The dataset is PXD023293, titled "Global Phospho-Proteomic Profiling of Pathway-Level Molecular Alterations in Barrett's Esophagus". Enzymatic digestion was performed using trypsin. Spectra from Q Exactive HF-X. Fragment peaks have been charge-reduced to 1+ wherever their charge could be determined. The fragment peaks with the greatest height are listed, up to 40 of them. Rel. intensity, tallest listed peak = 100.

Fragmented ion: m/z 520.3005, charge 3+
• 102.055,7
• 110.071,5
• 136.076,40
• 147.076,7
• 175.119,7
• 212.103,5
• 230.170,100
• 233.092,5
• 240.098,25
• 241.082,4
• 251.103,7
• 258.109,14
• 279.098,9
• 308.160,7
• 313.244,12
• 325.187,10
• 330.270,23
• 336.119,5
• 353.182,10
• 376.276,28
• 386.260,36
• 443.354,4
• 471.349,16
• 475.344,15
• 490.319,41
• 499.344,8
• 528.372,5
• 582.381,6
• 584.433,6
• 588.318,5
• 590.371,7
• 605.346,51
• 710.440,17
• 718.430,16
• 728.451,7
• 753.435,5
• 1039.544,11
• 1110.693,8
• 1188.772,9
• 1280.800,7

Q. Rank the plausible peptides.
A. YDGLK[TMT6plex]YDVK[TMT6plex] (prob. 99%)

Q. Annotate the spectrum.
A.
136.076	Y immonium
230.170	whole tag
251.103	a2
279.098	b2
336.119	b3
376.276	y1
475.344	y2
528.372	int(GLK[TMT6plex])
590.371	y3
753.435	y4
1110.693	y5
1280.800	y7

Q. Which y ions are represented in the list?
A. y1, y2, y3, y4, y5 and y7.

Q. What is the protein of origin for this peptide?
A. Translin (TSN, Q15631), residues 195 to 203.

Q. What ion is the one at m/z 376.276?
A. The m/z 376.276 peak is y1, meaning the last residue (K), charge 1+.